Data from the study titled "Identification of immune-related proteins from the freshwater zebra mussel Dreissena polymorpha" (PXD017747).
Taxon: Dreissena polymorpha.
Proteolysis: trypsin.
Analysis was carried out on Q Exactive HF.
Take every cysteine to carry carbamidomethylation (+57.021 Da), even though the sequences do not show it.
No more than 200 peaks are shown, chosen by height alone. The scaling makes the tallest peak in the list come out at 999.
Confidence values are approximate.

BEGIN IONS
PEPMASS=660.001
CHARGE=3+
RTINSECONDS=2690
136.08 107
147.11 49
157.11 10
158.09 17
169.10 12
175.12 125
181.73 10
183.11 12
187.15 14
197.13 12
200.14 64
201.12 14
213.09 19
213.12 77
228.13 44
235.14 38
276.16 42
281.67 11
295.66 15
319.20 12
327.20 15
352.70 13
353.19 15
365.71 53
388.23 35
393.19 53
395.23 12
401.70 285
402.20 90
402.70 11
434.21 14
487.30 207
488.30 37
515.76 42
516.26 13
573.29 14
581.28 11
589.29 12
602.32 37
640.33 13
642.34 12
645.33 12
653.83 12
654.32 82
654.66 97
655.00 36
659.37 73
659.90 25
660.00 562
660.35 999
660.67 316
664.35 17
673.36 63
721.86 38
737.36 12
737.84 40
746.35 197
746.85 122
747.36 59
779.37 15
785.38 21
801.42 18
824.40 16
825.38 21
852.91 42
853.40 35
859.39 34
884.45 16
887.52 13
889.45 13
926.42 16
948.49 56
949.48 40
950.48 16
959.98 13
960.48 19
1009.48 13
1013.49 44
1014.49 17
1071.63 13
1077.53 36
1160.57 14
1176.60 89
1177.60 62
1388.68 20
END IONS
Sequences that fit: {"RYNRPDVEFQADVGGVR": "99%"}
Explained intensity: 55%; Backbone bonds with an ion: 13 of 16; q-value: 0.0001; Protein: Uncharacterized protein (DPMN_031324, A0A9D4RH80); Residues: 1909-1925; Observed mass: 1976.981 Da; Order not shown by the fragments: R1-N3, P5-D6
Peak assignments:
136.08: immonium Y
157.11: y(1)-H2O
158.09: y(1)-NH3
175.12: y(1)
295.66: b(4)++
388.23: y(4)
393.19: b(6)-NH3++
401.70: b(6)++
402.20: b(6)++ isotope
402.70: b(6)++ 2nd isotope
434.21: b(3)
487.30: y(5)
488.30: y(5) isotope
515.76: b(8)++
516.26: b(8)++ isotope
573.29: b(4)-NH3
589.29: b(9)++
602.32: y(6)
654.32: prec-NH3+++
654.66: prec-NH3+++ isotope
655.00: prec-NH3+++ 2nd isotope
660.00: prec+++
673.36: y(7)
737.36: b(12)-H2O++
737.84: b(12)-NH3++
746.35: b(12)++
746.85: b(12)++ isotope
747.36: b(12)++ 2nd isotope
785.38: b(6)-NH3
801.42: y(8)
824.40: b(14)++
852.91: b(15)++
884.45: b(7)-NH3
948.49: y(9)
1013.49: b(8)-NH3
1014.49: b(8)-NH3 isotope
1077.53: y(10)
1160.57: b(9)-NH3
1176.60: y(11)
1177.60: y(11) isotope
1388.68: y(13)